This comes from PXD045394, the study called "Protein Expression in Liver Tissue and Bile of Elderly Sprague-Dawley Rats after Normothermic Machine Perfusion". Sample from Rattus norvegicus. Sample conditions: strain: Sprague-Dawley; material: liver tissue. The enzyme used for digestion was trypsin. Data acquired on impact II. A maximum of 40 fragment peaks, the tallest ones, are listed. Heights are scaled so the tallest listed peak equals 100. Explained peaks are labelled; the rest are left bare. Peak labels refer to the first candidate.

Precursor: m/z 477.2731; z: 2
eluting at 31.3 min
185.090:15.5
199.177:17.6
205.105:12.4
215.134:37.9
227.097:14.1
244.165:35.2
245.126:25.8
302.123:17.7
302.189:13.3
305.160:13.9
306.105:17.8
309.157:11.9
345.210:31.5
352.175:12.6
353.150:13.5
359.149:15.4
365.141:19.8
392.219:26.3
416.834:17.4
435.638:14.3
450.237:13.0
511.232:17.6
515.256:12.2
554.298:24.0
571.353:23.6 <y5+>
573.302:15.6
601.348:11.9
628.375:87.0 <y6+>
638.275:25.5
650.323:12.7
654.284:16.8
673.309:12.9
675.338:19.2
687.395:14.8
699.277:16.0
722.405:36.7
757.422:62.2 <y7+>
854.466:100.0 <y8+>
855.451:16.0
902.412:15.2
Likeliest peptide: VPEGSVIPR
Posterior probability: 98%
Monoisotopic mass: 952.5342 Da | Share of listed intensity explained: 29% | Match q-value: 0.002 | Protein match: Nicotinamide phosphoribosyltransferase (Nampt, Q80Z29) | Measured neutral mass: 952.532 Da | Order not shown by the fragments: S5-R9